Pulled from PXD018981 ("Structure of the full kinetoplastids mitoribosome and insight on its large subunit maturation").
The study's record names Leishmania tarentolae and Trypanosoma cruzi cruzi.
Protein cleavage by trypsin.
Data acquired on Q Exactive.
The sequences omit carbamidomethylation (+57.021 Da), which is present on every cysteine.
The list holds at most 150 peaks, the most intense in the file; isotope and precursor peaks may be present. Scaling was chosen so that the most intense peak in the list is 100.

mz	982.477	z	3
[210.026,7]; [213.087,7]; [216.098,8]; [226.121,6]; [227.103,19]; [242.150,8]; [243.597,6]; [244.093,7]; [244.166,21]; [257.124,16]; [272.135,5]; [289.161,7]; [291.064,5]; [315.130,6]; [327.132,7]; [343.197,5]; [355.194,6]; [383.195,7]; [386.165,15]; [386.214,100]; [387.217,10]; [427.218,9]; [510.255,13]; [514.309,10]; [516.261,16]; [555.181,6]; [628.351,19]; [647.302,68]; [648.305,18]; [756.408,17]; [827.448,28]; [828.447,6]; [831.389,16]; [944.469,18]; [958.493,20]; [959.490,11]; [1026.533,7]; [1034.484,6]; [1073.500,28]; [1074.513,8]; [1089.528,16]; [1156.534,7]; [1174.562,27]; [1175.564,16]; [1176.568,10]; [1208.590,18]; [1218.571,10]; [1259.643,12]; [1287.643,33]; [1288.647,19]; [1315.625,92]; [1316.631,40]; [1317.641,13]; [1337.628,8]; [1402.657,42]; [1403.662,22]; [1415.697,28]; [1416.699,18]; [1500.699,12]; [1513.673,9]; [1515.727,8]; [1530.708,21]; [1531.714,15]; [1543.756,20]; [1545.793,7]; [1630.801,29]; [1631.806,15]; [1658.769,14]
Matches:
  DRMIMPSLETLQQSPEMMAQNKPGGR 99%
Mods: none; Theoretical neutral mass: 2944.4027 Da; Intensity explained: 84%; Bond coverage: 20 of 25; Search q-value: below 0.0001; Protein match: Uncharacterized protein (LtaPh_3535400, A0A640KU25); Position in protein: 375-400; Protein's organism: Leishmania tarentolae; Measured neutral mass: 2944.409 Da; Residues the ladder does not order: D1-R2, M3-I4, P6-S7, G24-R26
Peak annotations: 289.161: y3 +GGR; 386.214: y4 +P; 514.309: y5 +K; 628.351: y6 +N; 756.408: y7 +Q; 827.448: y8 +A; 958.493: y9 +M; 1089.528: y10 +M; 1218.571: y11 +E; 1315.625: y12 +P; 1402.657: y13 +S; 1530.708: y14 +Q; 1658.769: y15 +Q; 1337.628: y24^2+; 272.135: b2 +DR; 516.261: b4 +MI; 647.302: b5 +M; 831.389: b7 +PS; 944.469: b8 +L; 1073.500: b9 +E; 1174.562: b10 +T; 1287.643: b11 +L; 1415.697: b12 +Q; 1543.756: b13 +Q; 1630.801: b14 +S; 1513.673: y14-17; 1156.534: b10-18; 1259.643: a11; 216.098: internal QS; 227.103: internal PE; 242.150: internal LQ; 257.124: internal QQ; 343.197: internal TLQ; 427.218: internal PSLE; 387.217: y4 iso1; 648.305: b5 iso1; 828.447: y8 iso1; 959.490: y9 iso1; 1175.564: b10 iso1; 1176.568: b10 iso2; 1288.647: b11 iso1; 1316.631: y12 iso1; 1317.641: y12 iso2; 1403.662: y13 iso1; 1416.699: b12 iso1; 1531.714: y14 iso1; 1631.806: b14 iso1